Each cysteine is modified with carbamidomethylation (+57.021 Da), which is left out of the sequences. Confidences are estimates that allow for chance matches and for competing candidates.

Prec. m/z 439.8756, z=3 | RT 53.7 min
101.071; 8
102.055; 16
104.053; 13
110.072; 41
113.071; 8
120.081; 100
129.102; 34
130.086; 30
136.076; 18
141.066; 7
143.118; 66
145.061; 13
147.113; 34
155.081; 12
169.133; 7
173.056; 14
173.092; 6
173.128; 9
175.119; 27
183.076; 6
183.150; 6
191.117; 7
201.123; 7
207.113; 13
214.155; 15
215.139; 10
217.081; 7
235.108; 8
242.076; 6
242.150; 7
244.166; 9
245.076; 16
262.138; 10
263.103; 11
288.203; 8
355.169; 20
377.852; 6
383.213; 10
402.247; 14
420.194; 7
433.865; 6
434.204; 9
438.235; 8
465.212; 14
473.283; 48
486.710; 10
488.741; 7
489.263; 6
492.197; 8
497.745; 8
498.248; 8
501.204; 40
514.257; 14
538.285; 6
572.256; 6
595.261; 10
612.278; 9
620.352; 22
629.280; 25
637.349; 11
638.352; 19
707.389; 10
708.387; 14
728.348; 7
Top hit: GEHPGLSIGDVAK plus a calcium ion in place of two protons (+37.947 Da), site not determined (long shot, 30%)
Measured neutral mass: 1316.605 Da
Fragment ions:
110.07: imm. H
501.20: b10^2
129.10: y1-18
147.11: y1
130.09: y1-17
355.17: y7-18^2
102.06: imm. E
434.20: precursor-17^3
498.25: y10^2 iso1
492.20: b10-18^2
497.75: y10^2
488.74: y10-18^2
201.12: y2-17
377.85: y11^3
433.87: precursor-18^3

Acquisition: The sample originates from Mus musculus. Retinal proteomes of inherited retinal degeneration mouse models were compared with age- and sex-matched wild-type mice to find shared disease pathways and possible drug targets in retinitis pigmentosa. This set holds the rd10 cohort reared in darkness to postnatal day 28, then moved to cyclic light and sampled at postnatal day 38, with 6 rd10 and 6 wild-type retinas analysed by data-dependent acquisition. Sample details: material: retina; genotype: wild type; health: healthy; time: postnatal day 38; setting: dark rearing to postnatal day 28, then cyclic light rearing for 9 days; sex: female. The enzyme used for digestion was trypsin. Peptides were fragmented with HCD and the spectra were recorded on Q Exactive.